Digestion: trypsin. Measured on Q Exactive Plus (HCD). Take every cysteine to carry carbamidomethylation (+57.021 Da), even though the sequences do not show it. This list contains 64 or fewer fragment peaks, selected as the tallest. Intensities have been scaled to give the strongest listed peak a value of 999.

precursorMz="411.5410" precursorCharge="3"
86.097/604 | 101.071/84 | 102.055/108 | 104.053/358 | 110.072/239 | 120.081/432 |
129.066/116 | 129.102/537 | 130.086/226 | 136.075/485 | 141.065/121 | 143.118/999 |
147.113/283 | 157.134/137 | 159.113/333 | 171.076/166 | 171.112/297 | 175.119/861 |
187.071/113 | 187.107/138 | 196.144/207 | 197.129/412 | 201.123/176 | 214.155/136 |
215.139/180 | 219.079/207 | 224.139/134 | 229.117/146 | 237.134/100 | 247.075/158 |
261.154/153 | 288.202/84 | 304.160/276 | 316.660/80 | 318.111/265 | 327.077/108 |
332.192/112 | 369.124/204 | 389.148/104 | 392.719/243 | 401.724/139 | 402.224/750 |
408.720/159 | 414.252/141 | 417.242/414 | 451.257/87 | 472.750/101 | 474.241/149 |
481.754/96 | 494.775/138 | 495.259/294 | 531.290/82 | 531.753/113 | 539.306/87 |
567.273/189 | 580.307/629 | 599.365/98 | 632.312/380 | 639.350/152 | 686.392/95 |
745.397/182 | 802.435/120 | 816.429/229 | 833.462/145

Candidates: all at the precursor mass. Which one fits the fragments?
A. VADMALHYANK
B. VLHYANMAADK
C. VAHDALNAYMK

(A)
Matched b and y ions per candidate: 13 for A, 2 for B and 5 for C.

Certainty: 99%
Fragment ions:
86.097: L/I immonium
104.053: M immonium
110.072: H immonium
129.102: y1-H2O
130.086: y1-NH3
136.075: Y immonium
143.118: a2
147.113: y1
171.112: b2
261.154: y2
316.660: y5^2
318.111: internal ADM
332.192: y3
389.148: internal ADMA
408.720: y7^2
474.241: y8^2
495.259: y4
531.753: y9^2
567.273: y10^2
632.312: y5
745.397: y6
816.429: y7